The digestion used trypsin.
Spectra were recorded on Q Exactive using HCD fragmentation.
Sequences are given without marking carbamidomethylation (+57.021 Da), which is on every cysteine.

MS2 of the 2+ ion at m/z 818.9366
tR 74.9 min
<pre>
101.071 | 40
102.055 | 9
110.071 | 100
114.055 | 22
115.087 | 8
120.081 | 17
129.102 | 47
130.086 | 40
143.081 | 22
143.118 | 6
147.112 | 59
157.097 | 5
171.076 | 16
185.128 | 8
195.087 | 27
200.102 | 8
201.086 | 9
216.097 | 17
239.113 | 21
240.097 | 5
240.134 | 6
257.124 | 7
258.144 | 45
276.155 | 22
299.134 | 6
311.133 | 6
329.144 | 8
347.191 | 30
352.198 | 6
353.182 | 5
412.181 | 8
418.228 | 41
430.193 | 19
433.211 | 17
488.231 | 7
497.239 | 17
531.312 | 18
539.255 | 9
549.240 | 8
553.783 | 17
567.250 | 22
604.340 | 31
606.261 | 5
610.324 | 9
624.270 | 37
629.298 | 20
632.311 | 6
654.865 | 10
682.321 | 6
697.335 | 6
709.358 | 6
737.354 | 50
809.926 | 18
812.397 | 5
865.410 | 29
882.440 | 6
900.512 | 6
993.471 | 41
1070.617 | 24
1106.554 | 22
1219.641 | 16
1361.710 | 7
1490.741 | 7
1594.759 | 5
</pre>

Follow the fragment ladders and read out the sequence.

With m/z 818.9366 and charge 2+, the precursor has a neutral mass of 1635.859 Da.

With water plus a proton (19.018) as the starting point, the y ladder from the C-terminus reads:
y1 147.112: +128.094 = K
y2 276.155: +129.043 = E
y3 347.191: +71.036 = A
y4 418.228: +71.037 = A
y5 531.312: +113.084 = L/I
y 900.512: +369.200 = a gap (residues unknown)
y 1070.617: +170.105 = a gap that may be A + V, or G + L/I (this step gives no order)
From the last y ion to the whole peptide (MH+): 566.25 = a gap (residues unknown)

b series, reading in from the N-terminus, initial value a proton (1.007):
b1 114.055: +113.048 = A with the terminal +42.01
b2 201.086: +87.031 = S
b3 329.144: +128.058 = Q
b4 430.193: +101.049 = T
b5 567.250: +137.057 = H
b6 624.270: +57.020 = G
b7 737.354: +113.084 = L/I
b8 865.410: +128.056 = Q
b9 993.471: +128.061 = Q
b10 1106.554: +113.083 = L/I
b11 1219.641: +113.087 = L/I
b13 1361.710: +142.069 = a gap consistent with A + A
b14 1490.741: +129.031 = E
Remaining mass between the last b ion and MH+ - H2O: 128.11 = K

It matches [Acetyl]-ASQTHGIQQLLAAEK, which is 1635.858 Da by calculation. Note that the steps do not separate L from I.

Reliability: confident, 99%
Fragment assignments:
101.071 → immonium Q
102.055 → immonium E
110.071 → immonium H
114.055 → b1
115.087 → int. AA-CO
129.102 → y1-H2O
130.086 → y1-NH3
143.081 → int. AA
147.112 → y1
185.128 → int. LA
195.087 → int. HG
201.086 → b2
216.097 → int. SQ
239.113 → int. TH
257.124 → int. QQ
258.144 → y2-H2O
276.155 → y2
311.133 → b3-H2O
329.144 → b3
347.191 → y3
412.181 → b4-H2O
418.228 → y4
430.193 → b4
433.211 → b8²⁺
488.231 → b9-H2O²⁺
497.239 → b9²⁺
531.312 → y5
539.255 → a5
549.240 → b5-H2O
553.783 → b10²⁺
567.250 → b5
604.340 → y11²⁺
606.261 → b6-H2O
610.324 → b11²⁺
624.270 → b6
654.865 → y12²⁺
709.358 → a7
737.354 → b7
809.926 → precursor-H2O²⁺
865.410 → b8
900.512 → y8
993.471 → b9
1070.617 → y10
1106.554 → b10
1219.641 → b11
1361.710 → b13
1490.741 → b14